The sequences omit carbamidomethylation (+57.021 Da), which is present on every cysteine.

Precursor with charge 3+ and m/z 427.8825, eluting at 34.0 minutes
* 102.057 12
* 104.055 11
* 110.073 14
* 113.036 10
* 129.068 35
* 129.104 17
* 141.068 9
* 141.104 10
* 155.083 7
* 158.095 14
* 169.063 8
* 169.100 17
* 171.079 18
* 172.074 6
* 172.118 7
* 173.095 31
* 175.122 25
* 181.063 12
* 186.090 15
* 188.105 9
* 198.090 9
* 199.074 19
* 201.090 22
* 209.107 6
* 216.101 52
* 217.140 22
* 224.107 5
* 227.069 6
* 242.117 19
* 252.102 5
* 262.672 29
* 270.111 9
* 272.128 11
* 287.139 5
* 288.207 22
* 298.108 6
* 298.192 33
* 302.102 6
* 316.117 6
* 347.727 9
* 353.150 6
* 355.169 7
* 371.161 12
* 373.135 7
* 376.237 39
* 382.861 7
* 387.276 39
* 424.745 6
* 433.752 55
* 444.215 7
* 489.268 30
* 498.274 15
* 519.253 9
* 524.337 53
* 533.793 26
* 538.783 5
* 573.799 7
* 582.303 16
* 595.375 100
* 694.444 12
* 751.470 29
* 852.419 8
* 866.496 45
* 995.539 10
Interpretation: MLGQDDAFEKK
Certainty: 60%
Runners-up: none
Precursor neutral mass: 1280.626 Da
Assigned peaks:
| m/z | ion |
|---|---|
| 852.419 | y7 |
| 519.253 | y9++ |
| 217.140 | a2 |
| 104.055 | Imm-M |

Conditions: Recorded for this sample: material: bacterial cells; medium: meat simulation medium; time: exponential growth phase. The digest was prepared with trypsin. Instrument and fragmentation method: Q Exactive HF-X, HCD.